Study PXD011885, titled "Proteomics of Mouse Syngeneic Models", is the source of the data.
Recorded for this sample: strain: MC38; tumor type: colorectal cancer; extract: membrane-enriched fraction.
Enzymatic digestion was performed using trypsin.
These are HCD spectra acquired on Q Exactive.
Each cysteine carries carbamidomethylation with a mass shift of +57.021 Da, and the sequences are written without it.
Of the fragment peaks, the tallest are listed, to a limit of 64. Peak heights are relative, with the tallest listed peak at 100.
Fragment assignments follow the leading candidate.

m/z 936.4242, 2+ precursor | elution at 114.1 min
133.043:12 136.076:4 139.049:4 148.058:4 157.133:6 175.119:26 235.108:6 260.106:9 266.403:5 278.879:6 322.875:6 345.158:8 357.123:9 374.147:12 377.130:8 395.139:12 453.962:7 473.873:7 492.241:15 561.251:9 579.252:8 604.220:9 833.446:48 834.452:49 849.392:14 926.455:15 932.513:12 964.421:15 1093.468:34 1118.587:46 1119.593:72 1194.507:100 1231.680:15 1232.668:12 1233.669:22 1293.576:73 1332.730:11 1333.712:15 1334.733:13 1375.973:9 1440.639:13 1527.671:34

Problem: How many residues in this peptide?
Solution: Number of residues: 15.

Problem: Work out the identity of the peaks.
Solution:
175.119,y1
492.241,y3
849.392,y6
964.421,y7
1093.468,y8
1194.507,y9
1293.576,y10
1440.639,y11
1527.671,y12
345.158,b3
579.252,b5
561.251,b5-H2O
157.133,a2
235.108,int. SF
377.130,int. CSF-H2O
395.139,int. CSF
133.043,immonium C(cam)

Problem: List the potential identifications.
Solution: {"ALCSFVTEDEVEWMR": "99%"}
Probably mixed in: QMNYTIGEVPISFVDR/2 at m/z 934.97, with b2 260.106, b3 374.147, y7 833.446, y8 932.513, y10 1118.587